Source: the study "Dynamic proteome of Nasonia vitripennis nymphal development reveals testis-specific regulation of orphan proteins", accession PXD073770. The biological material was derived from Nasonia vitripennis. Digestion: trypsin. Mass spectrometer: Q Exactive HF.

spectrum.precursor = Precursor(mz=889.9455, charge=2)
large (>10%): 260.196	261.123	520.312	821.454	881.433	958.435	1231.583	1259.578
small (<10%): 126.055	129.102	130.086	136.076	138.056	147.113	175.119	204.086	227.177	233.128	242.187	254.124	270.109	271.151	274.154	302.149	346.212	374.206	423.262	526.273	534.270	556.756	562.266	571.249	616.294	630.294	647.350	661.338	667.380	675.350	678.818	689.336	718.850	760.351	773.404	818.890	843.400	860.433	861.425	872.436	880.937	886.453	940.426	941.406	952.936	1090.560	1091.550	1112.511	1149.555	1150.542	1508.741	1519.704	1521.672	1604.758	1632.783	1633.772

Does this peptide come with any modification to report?
No.

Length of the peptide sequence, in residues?
Number of residues: 16.

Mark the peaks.
m/z 147.11: y1 +K
m/z 260.20: y2 +I
m/z 423.26: y3 +Y
m/z 520.31: y4 +P
m/z 667.38: y5 +F
m/z 821.45: y7 +PG
m/z 1090.56: y10 +PGD
m/z 1508.74: y14
m/z 271.15: b2 +NR
m/z 526.27: b5 +PAS
m/z 689.34: b6 +Y
m/z 958.44: b9 +PGD
m/z 1112.51: b11 +PG
m/z 556.76: b11(2+)
m/z 1259.58: b12 +F
m/z 630.29: b12(2+)
m/z 678.82: b13(2+) +P
m/z 1519.70: b14 +Y
m/z 760.35: b14(2+)
m/z 1632.78: b15 +I
m/z 129.10: y1-H2O
m/z 130.09: y1-NH3
m/z 242.19: y2-H2O
m/z 254.12: b2-NH3
m/z 940.43: b9-H2O
m/z 941.41: b9-NH3
m/z 661.34: a6
m/z 1231.58: a12
m/z 880.94: prec-H2O(2+)
m/z 881.43: prec-NH3(2+)
m/z 233.13: YP-CO internal
m/z 261.12: YP internal
m/z 270.11: PGD internal
m/z 302.15: PGF internal
m/z 374.21: PYI internal
m/z 562.27: PGFPY internal
m/z 571.25: PGDPGF internal
m/z 675.35: PGFPYI internal
m/z 136.08: imm. Y

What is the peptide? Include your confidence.
NRPASYPGDPGFPYIK
Confidence: very high

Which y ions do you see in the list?
y1, y2, y3, y4, y5, y7, y10 and y14.

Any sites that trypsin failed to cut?
There are none.

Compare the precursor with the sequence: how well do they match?
m/z (calc) = 889.9467; error = -1.3 ppm.